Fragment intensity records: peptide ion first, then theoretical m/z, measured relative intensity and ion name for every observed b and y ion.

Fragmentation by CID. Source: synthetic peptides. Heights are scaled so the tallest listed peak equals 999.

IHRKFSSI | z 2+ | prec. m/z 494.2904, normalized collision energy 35
219.134 -- 30 y2
251.150 -- 100 b2
306.166 -- 20 y3
341.711 -- 40 b5^2+
385.227 -- 120 b6^2+
407.251 -- 40 b3
428.743 -- 300 b7^2+
437.748 -- 999 y7^2+
453.234 -- 30 y4
535.346 -- 70 b4
581.329 -- 50 y5
682.415 -- 80 b5
737.430 -- 150 y6
769.447 -- 20 b6
856.479 -- 10 b7
874.489 -- 40 y7

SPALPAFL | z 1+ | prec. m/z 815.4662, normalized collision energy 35
256.129 -- 30 b3
279.170 -- 120 y2
369.213 -- 90 b4
447.260 -- 999 y4
466.266 -- 20 b5
537.303 -- 100 b6
560.344 -- 110 y5
684.372 -- 480 b7

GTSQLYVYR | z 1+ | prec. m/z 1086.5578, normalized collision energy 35
338.182 -- 220 y2
374.167 -- 70 b4
437.251 -- 200 y3
487.251 -- 400 b5
600.314 -- 470 y4
650.314 -- 390 b6
713.398 -- 999 y5
749.383 -- 470 b7
841.457 -- 509 y6
912.446 -- 210 b8
928.489 -- 539 y7
1029.536 -- 100 y8

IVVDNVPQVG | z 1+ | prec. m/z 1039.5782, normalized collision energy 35
400.219 -- 380 y4
427.255 -- 10 b4
499.287 -- 30 y5
541.298 -- 130 b5
613.330 -- 40 y6
640.366 -- 609 b6
728.357 -- 70 y7
737.419 -- 10 b7
827.426 -- 40 y8
865.478 -- 100 b8
964.546 -- 999 b9

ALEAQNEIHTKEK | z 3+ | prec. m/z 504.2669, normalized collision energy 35
185.128 -- 60 b2
314.171 -- 10 b3
442.745 -- 30 y7^2+
563.796 -- 40 y9^2+
599.315 -- 120 y10^2+
663.836 -- 999 y11^2+
720.378 -- 20 y12^2+

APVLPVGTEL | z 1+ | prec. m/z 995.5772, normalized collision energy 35
381.250 -- 30 b4
419.214 -- 20 y4
478.302 -- 20 b5
577.371 -- 130 b6
615.335 -- 999 y6
634.392 -- 60 b7
728.419 -- 320 y7
735.440 -- 80 b8
864.483 -- 260 b9
924.540 -- 20 y9

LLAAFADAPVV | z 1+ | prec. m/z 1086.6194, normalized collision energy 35
369.250 -- 20 b4
500.271 -- 20 y5
516.318 -- 20 b5
571.309 -- 70 y6
587.355 -- 120 b6
702.382 -- 260 b7
718.377 -- 50 y7
773.419 -- 999 b8
789.414 -- 20 y8
860.451 -- 20 y9
870.472 -- 50 b9
969.540 -- 310 b10

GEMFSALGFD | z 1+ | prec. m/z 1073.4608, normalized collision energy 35
318.112 -- 10 b3
451.219 -- 30 y4
465.180 -- 20 b4
522.256 -- 70 y5
609.288 -- 80 y6
623.249 -- 140 b6
736.333 -- 470 b7
756.356 -- 60 y7
793.355 -- 330 b8
887.397 -- 60 y8
940.423 -- 999 b9

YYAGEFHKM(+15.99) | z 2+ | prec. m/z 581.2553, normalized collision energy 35
294.148 -- 130 y2
327.134 -- 340 b2
382.673 -- 30 y6^2+
398.171 -- 90 b3
418.192 -- 340 y7^2+
431.207 -- 80 y3
498.732 -- 30 b8^2+
499.724 -- 210 y8^2+
707.318 -- 60 y5
731.304 -- 10 b6
764.340 -- 370 y6
835.377 -- 999 y7
868.362 -- 130 b7
996.457 -- 130 b8
998.440 -- 30 y8

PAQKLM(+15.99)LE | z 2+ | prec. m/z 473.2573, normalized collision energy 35
148.060 -- 150 y1
169.097 -- 330 b2
261.145 -- 529 y2
269.671 -- 20 b5^2+
297.156 -- 400 b3
325.183 -- 60 y5^2+
343.189 -- 250 b6^2+
389.212 -- 20 y6^2+
399.731 -- 999 b7^2+
408.180 -- 200 y3
425.251 -- 220 b4
521.264 -- 150 y4
538.335 -- 160 b5
649.359 -- 390 y5
685.370 -- 480 b6
777.417 -- 919 y6
798.454 -- 190 b7
848.455 -- 460 y7

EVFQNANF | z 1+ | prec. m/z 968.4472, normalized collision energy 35
351.166 -- 26 y3
376.187 -- 26 b3
465.209 -- 77 y4
504.245 -- 128 b4
593.268 -- 320 y5
618.288 -- 256 b5
689.325 -- 768 b6
740.336 -- 999 y6
803.368 -- 679 b7

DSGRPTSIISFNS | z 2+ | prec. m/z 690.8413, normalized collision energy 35
203.066 -- 30 b2
220.093 -- 80 y2
351.164 -- 10 b7^2+
367.161 -- 60 y3
416.189 -- 100 b4
454.193 -- 280 y4
464.248 -- 20 b9^2+
507.764 -- 70 b10^2+
513.242 -- 10 b5
561.301 -- 20 y10^2+
567.277 -- 270 y5
581.299 -- 110 b11^2+
589.812 -- 50 y11^2+
614.289 -- 50 b6
633.328 -- 210 y12^2+
638.320 -- 490 b12^2+
680.361 -- 50 y6
701.321 -- 50 b7
767.393 -- 30 y7
814.405 -- 340 b8
868.441 -- 20 y8
927.489 -- 999 b9
965.494 -- 80 y9
1014.521 -- 260 b10
1161.590 -- 380 b11

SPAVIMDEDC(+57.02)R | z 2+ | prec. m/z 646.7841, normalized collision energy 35
185.092 -- 20 b2
256.129 -- 190 b3
335.150 -- 200 y2
355.198 -- 310 b4
450.177 -- 110 y3
468.282 -- 270 b5
469.689 -- 70 y7^2+
519.223 -- 10 y8^2+
554.742 -- 30 y9^2+
579.219 -- 100 y4
599.322 -- 150 b6
603.268 -- 60 y10^2+
694.246 -- 340 y5
714.349 -- 60 b7
825.287 -- 809 y6
843.392 -- 50 b8
938.371 -- 999 y7
958.419 -- 160 b9
1037.439 -- 140 y8
1108.476 -- 60 y9
1118.449 -- 20 b10

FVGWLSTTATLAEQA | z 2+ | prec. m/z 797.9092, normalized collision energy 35
247.144 -- 21 b2
304.166 -- 64 b3
347.156 -- 340 y3
418.193 -- 702 y4
490.245 -- 298 b4
531.277 -- 468 y5
603.329 -- 787 b5
632.325 -- 956 y6
690.361 -- 956 b6
703.362 -- 765 y7
791.409 -- 64 b7
892.456 -- 255 b8
905.457 -- 340 y9
963.493 -- 808 b9
992.490 -- 574 y10
1064.541 -- 510 b10
1105.573 -- 340 y11
1177.625 -- 999 b11
1248.662 -- 808 b12
1291.653 -- 43 y12
1348.674 -- 43 y13
1377.705 -- 510 b13